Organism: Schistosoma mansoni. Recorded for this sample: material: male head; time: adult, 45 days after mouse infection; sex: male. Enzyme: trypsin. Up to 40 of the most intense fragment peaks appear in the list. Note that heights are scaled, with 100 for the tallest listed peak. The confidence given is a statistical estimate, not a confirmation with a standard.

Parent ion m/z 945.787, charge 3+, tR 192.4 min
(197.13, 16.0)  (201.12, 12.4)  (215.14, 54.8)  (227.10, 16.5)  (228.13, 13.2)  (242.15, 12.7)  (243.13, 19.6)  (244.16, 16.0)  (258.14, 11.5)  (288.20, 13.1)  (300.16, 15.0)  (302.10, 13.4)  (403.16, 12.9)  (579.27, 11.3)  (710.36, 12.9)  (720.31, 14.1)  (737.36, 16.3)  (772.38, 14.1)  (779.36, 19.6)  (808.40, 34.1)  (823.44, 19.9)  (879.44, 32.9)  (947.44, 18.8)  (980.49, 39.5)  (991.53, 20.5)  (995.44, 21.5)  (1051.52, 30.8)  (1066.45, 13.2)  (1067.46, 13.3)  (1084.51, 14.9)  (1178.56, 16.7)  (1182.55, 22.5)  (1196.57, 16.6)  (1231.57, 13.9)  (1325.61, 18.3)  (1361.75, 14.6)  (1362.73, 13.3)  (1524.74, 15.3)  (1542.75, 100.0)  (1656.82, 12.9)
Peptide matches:
* TIIGEDYEC(cam)VIPTLFHNIEEDEAK [fairly high]
Mods: carbamidomethylation on C9
Monoisotopic mass: 2834.3320 Da
Intensity explained: 39%
Bond coverage: 6 of 23
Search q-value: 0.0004
Precursor neutral mass: 2834.339 Da
Annotation: 720.31 -> y6+; 947.44 -> y8+; 1084.51 -> y9+; 1231.57 -> y10+; 1542.75 -> y13+; 215.14 -> b2+; 201.12 -> y2-NH3+; 1067.46 -> y9-NH3+; 1524.74 -> y13-H2O+; 197.13 -> b2-H2O+; 1178.56 -> b20-H2O++; 300.16 -> internal IGE; 302.10 -> internal GED